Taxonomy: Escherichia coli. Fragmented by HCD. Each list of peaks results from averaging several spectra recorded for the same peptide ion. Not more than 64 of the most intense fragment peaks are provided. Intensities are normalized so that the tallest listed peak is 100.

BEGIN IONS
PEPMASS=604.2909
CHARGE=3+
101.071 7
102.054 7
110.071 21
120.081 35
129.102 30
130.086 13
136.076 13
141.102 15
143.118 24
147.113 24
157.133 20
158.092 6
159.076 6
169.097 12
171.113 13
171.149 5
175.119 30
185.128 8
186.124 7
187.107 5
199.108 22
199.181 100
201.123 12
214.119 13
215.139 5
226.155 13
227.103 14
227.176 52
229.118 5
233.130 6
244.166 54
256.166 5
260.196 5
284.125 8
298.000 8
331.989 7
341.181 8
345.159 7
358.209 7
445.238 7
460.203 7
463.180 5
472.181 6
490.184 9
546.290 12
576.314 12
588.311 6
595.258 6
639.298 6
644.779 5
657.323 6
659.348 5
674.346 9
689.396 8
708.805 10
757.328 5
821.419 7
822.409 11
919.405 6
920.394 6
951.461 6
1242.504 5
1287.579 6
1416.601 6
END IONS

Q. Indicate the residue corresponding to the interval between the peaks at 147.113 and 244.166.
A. The gap is 97.053, which matches proline (P), residue mass 97.053.

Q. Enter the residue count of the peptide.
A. Residues: 17.

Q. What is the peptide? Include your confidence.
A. IIAPEGSDNAFQTSNPK plus a sodium ion in place of a proton (+21.982 Da), site not determined
Est. probability: 99%

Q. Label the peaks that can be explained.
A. 199.181 [a2], 244.166 [y2], 227.176 [b2], 120.081 [Imm-F], 129.102 [y1-H2O], 147.113 [y1], 157.133 [internal-IA-CO], 141.102 [internal-AP-CO], 214.119 [y4-H2O++], 226.155 [y2-H2O], 130.086 [y1-NH3], 169.097 [internal-AP], 546.290 [b5], 708.805 [y13++], 674.346 [y6], 185.128 [internal-IA], 341.181 [y3-NH3], 445.238 [y4], 821.419 [y7], 101.071 [Imm-Q], 358.209 [y3], 1416.601 [y13], 919.405 [b9], 657.323 [y6-NH3], 920.394 [b9 iso1], 757.328 [y14++]

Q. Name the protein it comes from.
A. Glutamate synthase [NADPH] small chain (gltD, P09832), residues 422 to 438.